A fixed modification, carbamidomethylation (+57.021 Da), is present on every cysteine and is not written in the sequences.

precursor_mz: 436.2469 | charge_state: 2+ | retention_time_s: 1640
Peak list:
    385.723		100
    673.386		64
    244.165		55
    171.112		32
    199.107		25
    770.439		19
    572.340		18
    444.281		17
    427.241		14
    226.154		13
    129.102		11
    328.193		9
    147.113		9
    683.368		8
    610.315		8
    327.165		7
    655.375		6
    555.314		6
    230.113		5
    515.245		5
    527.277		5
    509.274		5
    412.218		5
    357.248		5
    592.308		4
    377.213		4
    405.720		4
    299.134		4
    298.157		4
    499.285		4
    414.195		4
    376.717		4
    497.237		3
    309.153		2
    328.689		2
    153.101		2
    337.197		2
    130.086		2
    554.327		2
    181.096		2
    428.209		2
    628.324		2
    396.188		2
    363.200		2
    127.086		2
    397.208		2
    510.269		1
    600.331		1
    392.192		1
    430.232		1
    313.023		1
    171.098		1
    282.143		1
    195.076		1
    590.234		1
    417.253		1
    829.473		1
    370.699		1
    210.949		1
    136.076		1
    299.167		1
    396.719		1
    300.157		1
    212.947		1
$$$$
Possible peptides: {"TPTQSLPK": "confident, 99%"}
Modifications: none | Theoretical neutral mass: 870.4811 Da | Error: -2.1 ppm | Matched intensity: 87% | Protein's organism: Homo sapiens | Precursor neutral mass: 870.479 Da
Fragment annotation: y1 147.113; y2 244.165; y3 357.248; y4 444.281; y5 572.340; y6 673.386; y6^2 337.197; y7 770.439; y7^2 385.723; b2 199.107; b3 300.157; b4 428.209; b5 515.245; b6 628.324; y1-18 129.102; y1-17 130.086; y2-18 226.154; y5-18 554.327; y5-17 555.314; y6-18 655.375; y6-18^2 328.193; y7-18^2 376.717; y7-17^2 377.213; b2-18 181.096; b3-18 282.143; b5-18 497.237; b6-18 610.315; a2 171.112; a6 600.331; precursor-18^2 427.241; int. TQ 230.113; int. PTQ-18 309.153; int. PTQ 327.165; int. PTQS 414.195; int. TQSL 430.232

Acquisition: Organism(s): Homo sapiens. The proteins were cleaved with trypsin. Method used for fragmentation: HCD.